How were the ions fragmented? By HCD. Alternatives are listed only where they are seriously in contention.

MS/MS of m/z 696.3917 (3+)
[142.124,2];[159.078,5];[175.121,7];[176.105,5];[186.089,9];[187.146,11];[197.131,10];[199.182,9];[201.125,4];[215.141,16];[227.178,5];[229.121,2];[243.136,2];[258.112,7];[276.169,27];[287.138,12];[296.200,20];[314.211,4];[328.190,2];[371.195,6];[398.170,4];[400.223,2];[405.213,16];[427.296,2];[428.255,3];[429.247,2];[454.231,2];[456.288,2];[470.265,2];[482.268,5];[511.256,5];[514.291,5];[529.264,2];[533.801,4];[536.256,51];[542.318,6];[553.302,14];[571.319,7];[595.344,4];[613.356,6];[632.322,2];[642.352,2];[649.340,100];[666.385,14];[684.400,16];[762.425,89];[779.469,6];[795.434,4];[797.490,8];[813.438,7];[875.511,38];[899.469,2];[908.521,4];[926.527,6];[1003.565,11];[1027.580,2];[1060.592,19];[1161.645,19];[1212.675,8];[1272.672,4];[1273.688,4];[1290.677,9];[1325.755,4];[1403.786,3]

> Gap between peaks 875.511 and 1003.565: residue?
The spacing comes out at 128.054. That corresponds to glutamine (Q), residue mass 128.059.

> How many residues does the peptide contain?
19 amino acid residues.

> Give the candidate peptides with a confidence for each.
{"ITVLDAALETGQLIIMETR": "high"}

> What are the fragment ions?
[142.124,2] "unassigned";[159.078,5] "int TG";[175.121,7] "y1";[176.105,5] "unassigned";[186.089,9] "int GQ";[187.146,11] "a2";[197.131,10] "b2-H2O";[199.182,9] "int LI-CO";[201.125,4] "int TV";[215.141,16] "b2";[227.178,5] "int LI";[229.121,2] "int LD";[243.136,2] "int LE";[258.112,7] "int DAA";[276.169,27] "y2";[287.138,12] "int TGQ";[296.200,20] "b3-H2O";[314.211,4] "b3";[328.190,2] "int VLD";[371.195,6] "int LDAA";[398.170,4] "unassigned";[400.223,2] "int TGQL";[405.213,16] "y3";[427.296,2] "b4";[428.255,3] "unassigned";[429.247,2] "unassigned";[454.231,2] "unassigned";[456.288,2] "unassigned";[470.265,2] "unassigned";[482.268,5] "unassigned";[511.256,5] "unassigned";[514.291,5] "unassigned";[529.264,2] "unassigned";[533.801,4] "unassigned";[536.256,51] "y4";[542.318,6] "b5";[553.302,14] "unassigned";[571.319,7] "unassigned";[595.344,4] "unassigned";[613.356,6] "b6";[632.322,2] "unassigned";[642.352,2] "unassigned";[649.340,100] "y5";[666.385,14] "b7-H2O";[684.400,16] "b7";[762.425,89] "y6";[779.469,6] "b8-H2O";[795.434,4] "unassigned";[797.490,8] "b8";[813.438,7] "unassigned";[875.511,38] "y7";[899.469,2] "unassigned";[908.521,4] "b9-H2O";[926.527,6] "b9";[1003.565,11] "y8";[1027.580,2] "b10";[1060.592,19] "y9";[1161.645,19] "y10";[1212.675,8] "unassigned";[1272.672,4] "y11-H2O";[1273.688,4] "unassigned";[1290.677,9] "y11";[1325.755,4] "b13";[1403.786,3] "unassigned"

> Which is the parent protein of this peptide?
Ubiquitin carboxyl-terminal hydrolase 11 (USP11, P51784), residues 259 to 277.

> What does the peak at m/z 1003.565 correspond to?
It is y8 at m/z 1003.565: the last 8 residues (QLIIMETR), charge 1+.